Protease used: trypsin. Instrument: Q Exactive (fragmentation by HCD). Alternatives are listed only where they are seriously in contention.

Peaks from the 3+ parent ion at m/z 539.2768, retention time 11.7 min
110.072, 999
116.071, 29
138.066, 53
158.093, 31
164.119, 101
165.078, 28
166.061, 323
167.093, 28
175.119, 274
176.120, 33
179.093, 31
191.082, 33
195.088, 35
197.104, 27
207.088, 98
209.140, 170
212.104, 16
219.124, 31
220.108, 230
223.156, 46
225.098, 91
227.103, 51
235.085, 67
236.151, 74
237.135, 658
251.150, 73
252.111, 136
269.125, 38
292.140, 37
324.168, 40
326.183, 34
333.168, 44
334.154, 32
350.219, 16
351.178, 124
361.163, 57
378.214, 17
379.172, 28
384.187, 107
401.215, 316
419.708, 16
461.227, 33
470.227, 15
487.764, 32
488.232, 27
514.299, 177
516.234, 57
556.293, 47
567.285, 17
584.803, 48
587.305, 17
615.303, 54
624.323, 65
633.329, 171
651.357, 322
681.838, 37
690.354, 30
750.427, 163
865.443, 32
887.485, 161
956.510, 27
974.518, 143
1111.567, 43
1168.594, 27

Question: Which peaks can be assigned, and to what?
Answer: 175.12 y(1); 401.22 y(3); 514.30 y(4); 651.36 y(5); 326.18 y(5)²⁺; 750.43 y(6); 887.49 y(7); 974.52 y(8); 487.76 y(8)²⁺; 1111.57 y(9); 556.29 y(9)²⁺; 1168.59 y(10); 584.80 y(10)²⁺; 633.33 y(11)²⁺; 690.35 y(12)²⁺; 237.14 b(2); 351.18 b(3); 158.09 y(1)-NH3; 384.19 y(3)-NH3; 956.51 y(8)-H2O; 624.32 y(11)-H2O²⁺; 681.84 y(12)-NH3²⁺; 219.12 b(2)-H2O; 333.17 b(3)-H2O; 334.15 b(3)-NH3; 209.14 a(2); 167.09 int(GH-CO); 195.09 int(GH); 197.10 int(HS-CO); 207.09 int(HS-H2O); 212.10 int(NP); 223.16 int(HL-CO); 225.10 int(HS); 227.10 int(PE); 251.15 int(HL); 252.11 int(HN); 269.13 int(NPG); 292.14 int(PGH); 324.17 int(SHV); 350.22 int(VHL); 379.17 int(PGHS); 461.23 int(HSHV); 516.23 int(PGHSH); 615.30 int(PGHSHV); 110.07 immonium H; 176.12 y(1) iso1

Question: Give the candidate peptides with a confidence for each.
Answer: VHNPGHSHVHLPER, 99%

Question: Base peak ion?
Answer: At m/z 110.072 the ion is immonium H, which denotes the immonium ion of histidine.

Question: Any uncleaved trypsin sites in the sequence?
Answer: Zero.